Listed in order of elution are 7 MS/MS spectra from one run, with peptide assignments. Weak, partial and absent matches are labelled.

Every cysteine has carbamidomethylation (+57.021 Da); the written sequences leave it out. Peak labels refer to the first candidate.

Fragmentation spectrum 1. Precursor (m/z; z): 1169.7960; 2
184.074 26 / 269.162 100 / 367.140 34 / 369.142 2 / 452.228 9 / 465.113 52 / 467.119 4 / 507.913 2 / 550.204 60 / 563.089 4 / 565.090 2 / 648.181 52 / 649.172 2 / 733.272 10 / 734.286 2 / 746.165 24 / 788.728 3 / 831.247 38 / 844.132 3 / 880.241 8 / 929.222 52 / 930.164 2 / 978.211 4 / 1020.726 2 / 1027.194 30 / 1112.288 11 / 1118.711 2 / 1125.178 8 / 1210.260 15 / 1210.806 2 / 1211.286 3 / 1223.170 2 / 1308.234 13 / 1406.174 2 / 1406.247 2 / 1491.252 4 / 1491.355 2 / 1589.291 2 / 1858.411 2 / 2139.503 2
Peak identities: none made
First choice: none found
Measured neutral mass: 2337.577 Da

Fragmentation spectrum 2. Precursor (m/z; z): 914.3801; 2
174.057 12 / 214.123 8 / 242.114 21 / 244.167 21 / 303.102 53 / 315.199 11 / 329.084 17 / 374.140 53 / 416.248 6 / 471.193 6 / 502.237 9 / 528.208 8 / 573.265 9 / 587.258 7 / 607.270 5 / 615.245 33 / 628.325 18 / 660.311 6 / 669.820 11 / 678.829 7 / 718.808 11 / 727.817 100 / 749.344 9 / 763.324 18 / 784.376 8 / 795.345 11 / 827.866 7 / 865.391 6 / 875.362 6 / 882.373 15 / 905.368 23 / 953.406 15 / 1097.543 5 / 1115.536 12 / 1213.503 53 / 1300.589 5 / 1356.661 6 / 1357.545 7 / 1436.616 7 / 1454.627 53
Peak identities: [(244.167, "y2"), (315.199, "y3"), (416.248, "y4"), (628.325, "y6"), (882.373, "y8"), (953.406, "y9"), (1213.503, "y11"), (607.270, "y11^2"), (1357.545, "y13"), (1454.627, "y14"), (727.817, "y14^2"), (763.324, "y15^2"), (827.866, "y16^2"), (174.057, "b1"), (303.102, "b2"), (374.140, "b3"), (471.193, "b4"), (528.208, "b5"), (615.245, "b6"), (875.362, "b8"), (784.376, "y8-98"), (1115.536, "y11-98"), (1356.661, "y14-98"), (1436.616, "y14-18"), (678.829, "y14-98^2"), (718.808, "y14-18^2"), (865.391, "p-98^2"), (905.368, "p-18^2"), (242.114, "int PGS"), (573.265, "int PGSPYA")]
First choice: (ac)-MEAPGSPYASS(ph)PDTAPK
Confidence: very likely, 90%
Competing matches: (ac)-MEAPGSPYAS(ph)SPDTAPK - long shot, 10%
Molecular formula: C75H115N18O31PS
Precursor mass error: +1.2 ppm
Measured neutral mass: 1826.746 Da

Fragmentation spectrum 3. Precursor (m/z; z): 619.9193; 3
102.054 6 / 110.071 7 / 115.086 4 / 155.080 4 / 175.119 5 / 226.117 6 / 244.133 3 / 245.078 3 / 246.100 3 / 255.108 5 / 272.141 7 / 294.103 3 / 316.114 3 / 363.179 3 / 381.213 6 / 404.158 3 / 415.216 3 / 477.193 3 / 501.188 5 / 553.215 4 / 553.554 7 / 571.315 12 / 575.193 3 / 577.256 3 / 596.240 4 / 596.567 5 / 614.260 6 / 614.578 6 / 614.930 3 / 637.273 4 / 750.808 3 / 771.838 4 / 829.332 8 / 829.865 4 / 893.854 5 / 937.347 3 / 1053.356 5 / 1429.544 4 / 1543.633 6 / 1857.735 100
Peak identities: none made
First choice: no confident match
Measured neutral mass: 1856.736 Da

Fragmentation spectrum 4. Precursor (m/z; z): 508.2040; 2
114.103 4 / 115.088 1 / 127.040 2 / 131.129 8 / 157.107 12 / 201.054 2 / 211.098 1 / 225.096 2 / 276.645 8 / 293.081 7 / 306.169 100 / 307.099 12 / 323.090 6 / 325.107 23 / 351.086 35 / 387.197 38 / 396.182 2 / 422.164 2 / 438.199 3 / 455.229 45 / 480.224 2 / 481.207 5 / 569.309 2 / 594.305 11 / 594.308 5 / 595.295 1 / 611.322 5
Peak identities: none made
First choice: none found
Measured neutral mass: 1014.393 Da

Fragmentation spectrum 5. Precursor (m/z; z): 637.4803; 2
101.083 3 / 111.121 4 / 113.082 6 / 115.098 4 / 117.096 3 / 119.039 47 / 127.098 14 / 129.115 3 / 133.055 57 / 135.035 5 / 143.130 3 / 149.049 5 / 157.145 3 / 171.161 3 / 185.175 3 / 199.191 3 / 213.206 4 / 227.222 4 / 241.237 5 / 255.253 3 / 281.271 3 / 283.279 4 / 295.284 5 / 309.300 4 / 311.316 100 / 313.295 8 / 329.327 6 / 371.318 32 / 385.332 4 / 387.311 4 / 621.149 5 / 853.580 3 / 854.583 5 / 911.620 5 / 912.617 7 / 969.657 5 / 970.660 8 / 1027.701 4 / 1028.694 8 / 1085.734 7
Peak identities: none made
First choice: no peptide assigned
Measured neutral mass: 1272.946 Da

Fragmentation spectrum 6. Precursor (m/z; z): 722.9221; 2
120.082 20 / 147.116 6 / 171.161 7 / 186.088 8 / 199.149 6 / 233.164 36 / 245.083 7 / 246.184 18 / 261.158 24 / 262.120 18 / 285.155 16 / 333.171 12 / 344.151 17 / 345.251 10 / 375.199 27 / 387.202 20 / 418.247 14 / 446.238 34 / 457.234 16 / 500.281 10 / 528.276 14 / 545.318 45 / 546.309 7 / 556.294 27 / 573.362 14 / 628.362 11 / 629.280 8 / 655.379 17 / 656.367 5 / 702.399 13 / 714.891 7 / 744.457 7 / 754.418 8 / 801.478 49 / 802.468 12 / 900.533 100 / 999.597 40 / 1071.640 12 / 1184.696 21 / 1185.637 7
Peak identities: none made
First choice: none found
Measured neutral mass: 1443.830 Da

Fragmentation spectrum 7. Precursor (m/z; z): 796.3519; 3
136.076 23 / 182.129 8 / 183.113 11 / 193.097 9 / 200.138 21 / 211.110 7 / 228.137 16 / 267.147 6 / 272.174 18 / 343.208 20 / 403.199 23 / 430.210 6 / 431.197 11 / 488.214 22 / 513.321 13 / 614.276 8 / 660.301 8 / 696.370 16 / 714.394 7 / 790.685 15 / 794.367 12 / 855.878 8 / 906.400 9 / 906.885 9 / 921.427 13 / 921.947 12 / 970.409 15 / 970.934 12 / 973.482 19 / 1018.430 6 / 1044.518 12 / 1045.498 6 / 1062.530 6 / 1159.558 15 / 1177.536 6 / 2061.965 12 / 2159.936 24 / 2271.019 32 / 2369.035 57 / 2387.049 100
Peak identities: [(272.174, "y2"), (343.208, "y3"), (513.321, "y5"), (794.367, "y8"), (855.878, "y18^2"), (906.400, "y19^2"), (2159.936, "y23"), (228.137, "b2"), (973.482, "y11-98"), (1044.518, "y12-98"), (1159.558, "y13-98"), (921.427, "y21-98^2"), (2061.965, "y23-98"), (211.110, "b2-17"), (267.147, "b3-18"), (430.210, "b4-18"), (431.197, "b4-17"), (488.214, "b5-17"), (660.301, "b7-17"), (614.276, "b13-18^2"), (200.138, "a2"), (790.685, "p-17^3"), (136.076, "Y immonium")]
First choice: QVGYGATGTGTHDAGGYGGS(ph)GIAPR
Confidence: likely, 75%
Competing matches: QVGYGATGTGT(ph)HDAGGYGGSGIAPR - long shot, 10%; QVGYGATGT(ph)GTHDAGGYGGSGIAPR - long shot, 5%
Measured neutral mass: 2386.034 Da

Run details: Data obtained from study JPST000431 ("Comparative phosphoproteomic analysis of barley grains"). Recorded for this sample: organism: Hordeum vulgare; material: seed embryo; extract: phosphopeptide enrichment (HAMMOC). Digestion enzyme: trypsin. MS/MS acquired on TripleTOF 5600.